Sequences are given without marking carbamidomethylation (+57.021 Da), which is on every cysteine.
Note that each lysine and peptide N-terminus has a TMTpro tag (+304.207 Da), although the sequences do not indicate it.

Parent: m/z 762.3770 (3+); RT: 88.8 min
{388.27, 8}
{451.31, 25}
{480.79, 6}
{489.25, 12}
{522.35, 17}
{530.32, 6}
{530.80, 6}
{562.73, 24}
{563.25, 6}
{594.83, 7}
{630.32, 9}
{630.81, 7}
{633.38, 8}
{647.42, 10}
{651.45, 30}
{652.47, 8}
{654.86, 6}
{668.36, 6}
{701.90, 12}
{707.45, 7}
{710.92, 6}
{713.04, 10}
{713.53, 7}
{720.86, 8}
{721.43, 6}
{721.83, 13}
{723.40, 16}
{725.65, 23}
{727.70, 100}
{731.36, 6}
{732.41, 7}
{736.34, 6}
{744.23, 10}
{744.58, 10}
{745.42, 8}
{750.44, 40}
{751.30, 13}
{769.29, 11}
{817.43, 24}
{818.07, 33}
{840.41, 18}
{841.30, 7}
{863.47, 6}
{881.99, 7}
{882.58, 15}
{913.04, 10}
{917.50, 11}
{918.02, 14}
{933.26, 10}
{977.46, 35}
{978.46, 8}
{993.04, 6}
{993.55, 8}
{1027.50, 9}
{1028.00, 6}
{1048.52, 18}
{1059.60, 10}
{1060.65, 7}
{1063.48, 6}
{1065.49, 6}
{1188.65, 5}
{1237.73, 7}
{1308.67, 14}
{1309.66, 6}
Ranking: {"ACVDLNFLAHATFCEGR": "secure"}
PTMs: only the fixed ones
Formula: C93[13C]7H154N26[15N]2O29S2
Calculated mass: 2284.1053 Da
Error: +1.7 ppm
Matched intensity: 28%
Bond coverage: 10 of 16
Protein: DUF4034 domain-containing protein (KY5_1539c, A0A291Q4Z6)
Residues: 262-278
Protein's organism: Streptomyces formicae
Observed mass: 2284.109 Da
Explained peaks:
668.36: y5
769.29: y6
840.41: y7
977.46: y8
489.25: y8^2
1048.52: y9
388.27: y10^3
1308.67: y11
750.44: b4
863.47: b5
1237.73: b8
723.40: b10^2
1027.50: b15^2
732.41: b4-H2O
841.30: y7 iso1
978.46: y8 iso1
1309.66: y11 iso1

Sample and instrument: In terms of species, the sample is from Streptomyces formicae. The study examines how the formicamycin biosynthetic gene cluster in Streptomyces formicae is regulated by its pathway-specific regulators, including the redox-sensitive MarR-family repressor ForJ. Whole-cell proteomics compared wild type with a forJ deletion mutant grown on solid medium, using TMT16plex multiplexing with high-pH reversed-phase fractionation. Sample conditions: material: whole-cell biomass; medium: SFM agar; time: 5 days growth. Enzyme: trypsin. These are CID spectra acquired on Orbitrap Eclipse. Fragment m/z values are accurate only to about 0.5.